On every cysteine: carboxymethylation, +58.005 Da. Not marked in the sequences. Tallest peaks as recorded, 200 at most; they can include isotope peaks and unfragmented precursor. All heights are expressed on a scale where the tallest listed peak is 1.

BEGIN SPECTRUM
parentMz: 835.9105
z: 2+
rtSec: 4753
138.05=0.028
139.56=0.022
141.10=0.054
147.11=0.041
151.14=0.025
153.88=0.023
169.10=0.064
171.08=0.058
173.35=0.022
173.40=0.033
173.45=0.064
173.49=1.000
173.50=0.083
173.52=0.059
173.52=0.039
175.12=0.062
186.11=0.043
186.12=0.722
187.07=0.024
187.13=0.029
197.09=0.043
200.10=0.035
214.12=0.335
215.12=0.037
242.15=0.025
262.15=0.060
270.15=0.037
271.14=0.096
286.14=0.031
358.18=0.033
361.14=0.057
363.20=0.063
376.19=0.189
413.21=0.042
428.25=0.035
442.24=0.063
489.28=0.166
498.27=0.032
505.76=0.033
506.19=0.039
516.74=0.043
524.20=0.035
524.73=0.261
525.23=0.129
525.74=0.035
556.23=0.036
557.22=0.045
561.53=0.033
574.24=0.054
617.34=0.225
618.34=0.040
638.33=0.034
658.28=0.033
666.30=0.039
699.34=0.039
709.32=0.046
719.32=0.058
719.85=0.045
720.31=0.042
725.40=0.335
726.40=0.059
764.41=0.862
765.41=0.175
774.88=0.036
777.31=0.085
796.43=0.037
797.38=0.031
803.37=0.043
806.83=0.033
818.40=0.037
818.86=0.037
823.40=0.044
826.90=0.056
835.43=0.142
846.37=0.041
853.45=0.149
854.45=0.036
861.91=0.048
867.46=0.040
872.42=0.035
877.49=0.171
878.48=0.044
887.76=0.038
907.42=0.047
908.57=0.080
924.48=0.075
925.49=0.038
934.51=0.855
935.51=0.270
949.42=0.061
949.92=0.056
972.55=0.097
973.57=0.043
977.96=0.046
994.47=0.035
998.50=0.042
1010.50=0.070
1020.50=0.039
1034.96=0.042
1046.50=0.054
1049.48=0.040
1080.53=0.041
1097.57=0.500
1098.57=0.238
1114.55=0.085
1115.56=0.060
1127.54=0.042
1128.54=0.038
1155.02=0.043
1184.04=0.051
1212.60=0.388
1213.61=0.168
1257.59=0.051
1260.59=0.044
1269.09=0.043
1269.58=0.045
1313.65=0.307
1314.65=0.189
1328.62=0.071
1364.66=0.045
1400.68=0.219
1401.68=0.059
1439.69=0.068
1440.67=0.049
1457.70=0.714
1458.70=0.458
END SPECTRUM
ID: NVGSTDYGIFQINSR (99%)
Mods: none
Chemical formula: C72H111N21O25
Error: +0.3 ppm
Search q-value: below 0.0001
Peaks accounted for:
mz,ion
175.12,y1
262.15,y2
376.19,y3
489.28,y4
617.34,y5
764.41,y6
877.49,y7
934.51,y8
1097.57,y9
1212.60,y10
1313.65,y11
1400.68,y12
1457.70,y13
214.12,b2
271.14,b3
358.18,b4
574.24,b6
907.42,b9
1439.69,y13-H2O
197.09,b2-NH3
556.23,b6-H2O
557.22,b6-NH3
777.31,b8-NH3
186.12,a2
826.90,p-H2O²⁺
361.14,int(GSTD)
187.13,a2 13C
215.12,b2 13C
618.34,y5 13C
765.41,y6 13C
935.51,y8 13C
1098.57,y9 13C
1213.61,y10 13C
1314.65,y11 13C
1401.68,y12 13C
1458.70,y13 13C

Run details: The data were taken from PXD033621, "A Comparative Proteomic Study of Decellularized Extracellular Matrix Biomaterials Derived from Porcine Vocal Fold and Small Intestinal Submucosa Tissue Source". In terms of species, the sample is from Sus scrofa. Conditions of this sample: material: vocal fold; treatment: native (not decellularized). The protein sample was treated with trypsin for digestion. The instrument used was Orbitrap Fusion.